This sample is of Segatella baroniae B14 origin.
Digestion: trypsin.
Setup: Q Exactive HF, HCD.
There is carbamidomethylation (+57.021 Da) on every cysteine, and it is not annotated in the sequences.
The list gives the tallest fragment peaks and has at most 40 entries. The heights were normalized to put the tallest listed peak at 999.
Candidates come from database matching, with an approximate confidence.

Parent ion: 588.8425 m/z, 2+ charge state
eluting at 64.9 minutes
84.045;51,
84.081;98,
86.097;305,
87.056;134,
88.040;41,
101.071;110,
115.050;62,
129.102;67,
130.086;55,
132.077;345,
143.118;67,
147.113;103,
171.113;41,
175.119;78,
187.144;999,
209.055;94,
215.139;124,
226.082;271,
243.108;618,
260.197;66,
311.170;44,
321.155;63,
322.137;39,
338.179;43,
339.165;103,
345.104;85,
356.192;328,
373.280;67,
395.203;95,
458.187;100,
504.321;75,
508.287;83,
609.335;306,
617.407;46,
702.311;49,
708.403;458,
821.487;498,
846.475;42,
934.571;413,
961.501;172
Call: NQLLVTLGYR - 0.99
PTMs: none
Monoisotopic mass: 1175.6663 Da
Precursor error: +3.6 ppm
Matched intensity: 76%
From protein: Uncharacterized protein (PBR_0146, D8DXW1)
Position in protein: 521-530
Protein's organism: Segatella baroniae
Peaks accounted for: 84.045 is immonium Q-NH3, 86.097 is immonium L/I, 87.056 is a1, 101.071 is immonium Q, 143.118 is LG-CO internal, 171.113 is LG internal, 175.119 is y1, 187.144 is TL-CO internal, 215.139 is TL internal, 226.082 is b2-NH3, 243.108 is b2, 321.155 is y2-NH3, 338.179 is y2, 339.165 is b3-NH3, 356.192 is b3, 395.203 is y3, 508.287 is y4, 609.335 is y5, 708.403 is y6, 821.487 is y7, 934.571 is y8